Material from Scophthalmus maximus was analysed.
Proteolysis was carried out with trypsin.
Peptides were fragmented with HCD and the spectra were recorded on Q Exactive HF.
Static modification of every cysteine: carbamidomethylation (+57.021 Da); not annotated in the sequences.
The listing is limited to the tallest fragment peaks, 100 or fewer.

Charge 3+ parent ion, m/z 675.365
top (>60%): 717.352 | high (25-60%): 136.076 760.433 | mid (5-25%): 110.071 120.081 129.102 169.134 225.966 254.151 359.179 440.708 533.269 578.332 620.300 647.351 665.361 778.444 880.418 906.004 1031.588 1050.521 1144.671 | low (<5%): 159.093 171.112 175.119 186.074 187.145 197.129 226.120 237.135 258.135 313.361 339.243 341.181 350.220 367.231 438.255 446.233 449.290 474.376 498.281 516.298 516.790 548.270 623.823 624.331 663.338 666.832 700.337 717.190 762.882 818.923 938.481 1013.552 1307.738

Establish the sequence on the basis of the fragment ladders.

The precursor ion at m/z 675.365 carries charge 3+, so its neutral mass is 2023.073 Da.

y ladder from the C-terminus, baseline water + proton = 19.018:
y1 175.119: +156.101 = R
y 446.233: +271.114 = maybe D + R; order not shown
y 533.269: +87.036 = S
y 620.300: +87.031 = S
y 717.352: +97.052 = P
y 880.418: +163.066 = Y
y 1050.521: +170.103 = maybe A + V, or G + L/I; order not shown
Intact peptide (MH+) less the final y ion: 973.56 = residues left unassigned

b ions read from the N-terminal end; the starting point is a proton (1.007):
b2 237.135: +236.128 = maybe H + V; order not shown
b3 350.220: +113.085 = L/I
b4 449.290: +99.070 = V
b5 578.332: +129.042 = E
b6 665.361: +87.029 = S
b7 778.444: +113.083 = L/I
b 1031.588: +253.144 = maybe P + R; order not shown
b 1144.671: +113.083 = L/I
b 1307.738: +163.067 = Y

Given the precursor mass, the b ion at 778.444 and the y ion at 1050.521 break bonds that are 196.12 apart: maybe P + V; order not shown
Given the precursor mass, the b ion at 1031.588 and the y ion at 1050.521 break bonds that are 57.02 apart: G

Result: {236.128}LVESL{196.12}GLYPSS{271.114}R, incomplete where a mass is shown. Mass does not tell L from I, so L stands for either.

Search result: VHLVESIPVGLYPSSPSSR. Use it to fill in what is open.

236.128 Da is VH, whose residues add up to 236.127.
196.12 Da is PV, whose residues add up to 196.121.
271.114 Da is PSS, whose residues add up to 271.117.
The peptide's calculated mass is 2023.074 Da.

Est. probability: 99%
Ion assignments: 110.07 = imm. H, 136.08 = imm. Y, 169.13 = PV-CO internal, 171.11 = GL internal, 175.12 = y1, 197.13 = PV internal, 237.14 = b2, 254.15 = PVG internal, 258.14 = y5-H2O²⁺, 350.22 = b3, 359.18 = y7²⁺, 367.23 = IPVG internal, 438.26 = b8²⁺, 440.71 = y8²⁺, 446.23 = y4, 449.29 = b4, 516.30 = b10²⁺, 533.27 = y5, 578.33 = b5, 620.30 = y6, 623.82 = y12²⁺, 647.35 = b6-H2O, 665.36 = b6, 717.35 = y7, 760.43 = b7-H2O, 778.44 = b7, 880.42 = y8, 1031.59 = b10, 1050.52 = y10, 1144.67 = b11, 1307.74 = b12